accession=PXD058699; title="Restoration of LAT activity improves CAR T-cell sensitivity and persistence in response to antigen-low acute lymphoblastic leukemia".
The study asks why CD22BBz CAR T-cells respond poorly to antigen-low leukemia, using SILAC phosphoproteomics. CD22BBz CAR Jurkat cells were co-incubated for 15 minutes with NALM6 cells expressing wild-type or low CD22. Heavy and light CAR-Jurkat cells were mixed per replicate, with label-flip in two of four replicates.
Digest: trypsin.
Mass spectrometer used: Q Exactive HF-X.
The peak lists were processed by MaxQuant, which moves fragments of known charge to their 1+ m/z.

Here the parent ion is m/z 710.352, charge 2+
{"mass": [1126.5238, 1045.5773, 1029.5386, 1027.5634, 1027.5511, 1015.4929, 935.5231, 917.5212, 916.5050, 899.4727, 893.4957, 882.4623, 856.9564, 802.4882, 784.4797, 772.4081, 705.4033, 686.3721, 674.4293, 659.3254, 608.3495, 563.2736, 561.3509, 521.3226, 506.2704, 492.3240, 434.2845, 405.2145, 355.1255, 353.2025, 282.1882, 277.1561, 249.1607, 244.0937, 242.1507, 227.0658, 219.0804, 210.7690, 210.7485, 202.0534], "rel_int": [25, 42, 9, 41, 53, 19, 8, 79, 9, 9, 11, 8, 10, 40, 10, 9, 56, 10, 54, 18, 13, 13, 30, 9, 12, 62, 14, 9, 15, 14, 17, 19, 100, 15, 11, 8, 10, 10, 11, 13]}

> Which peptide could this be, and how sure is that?
YLQDQLS(ph)PLTR(+6) (near certain, 99%)

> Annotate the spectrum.
242.1507 = internal-LQ, 244.0937 = internal-QD, 249.1607 = a2, 277.1561 = b2, 282.1882 = y2, 405.2145 = b3, 492.3240 = y4, 561.3509 = y5-H3PO4, 563.2736 = y9-H2O(2+), 659.3254 = y5, 674.4293 = y6-H3PO4, 772.4081 = y6, 802.4882 = y7-H3PO4, 882.4623 = y7-H2O, 917.5212 = y8-H3PO4, 1015.4929 = y8, 1045.5773 = y9-H3PO4, 1126.5238 = y9-NH3

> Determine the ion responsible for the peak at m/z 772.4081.
What appears at m/z 772.4081 is y6, namely the last 6 residues (LSPLTR), charge 1+.

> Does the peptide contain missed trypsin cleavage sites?
Zero missed sites.